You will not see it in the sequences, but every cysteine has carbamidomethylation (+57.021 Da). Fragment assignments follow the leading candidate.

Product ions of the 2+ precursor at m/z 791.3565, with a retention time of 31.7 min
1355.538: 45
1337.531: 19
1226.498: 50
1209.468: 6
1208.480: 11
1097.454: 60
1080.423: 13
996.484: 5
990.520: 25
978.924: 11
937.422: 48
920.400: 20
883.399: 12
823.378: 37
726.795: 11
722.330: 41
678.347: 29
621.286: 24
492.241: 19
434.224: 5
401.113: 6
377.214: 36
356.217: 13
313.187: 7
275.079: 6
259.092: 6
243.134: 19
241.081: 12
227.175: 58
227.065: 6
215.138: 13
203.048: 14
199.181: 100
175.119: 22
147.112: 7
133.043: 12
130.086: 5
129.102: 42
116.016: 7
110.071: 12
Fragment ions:
mz,ion
133.043,immonium C(cam)
175.119,y1
199.181,a2
215.138,internal LE-CO
227.175,b2
241.081,internal EE-H2O
243.134,internal LE
259.092,internal EE
275.079,internal CN
356.217,b3
377.214,y3
492.241,y4
621.286,y5
722.330,y6
823.378,y7
920.400,y8-NH3
937.422,y8
1080.423,y9-NH3
1097.454,y9
1208.480,y10-H2O
1209.468,y10-NH3
1226.498,y10
1337.531,y11-H2O
1355.538,y11
What it could be:
  LLEECNTTEDTTR (confident, 99%)
Precursor error: -0.2 ppm
Bonds covered: 10 of 12
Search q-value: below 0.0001
From protein: ubiquitinyl hydrolase 1 (DPMN_141153, A0A9D4GCV2)
Protein positions: 2273-2285
Organism: Dreissena polymorpha
Precursor neutral mass: 1580.698 Da

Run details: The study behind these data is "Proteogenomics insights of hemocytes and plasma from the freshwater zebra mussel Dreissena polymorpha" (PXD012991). Species sampled: Dreissena polymorpha. Digest: trypsin. Instrument = Q Exactive.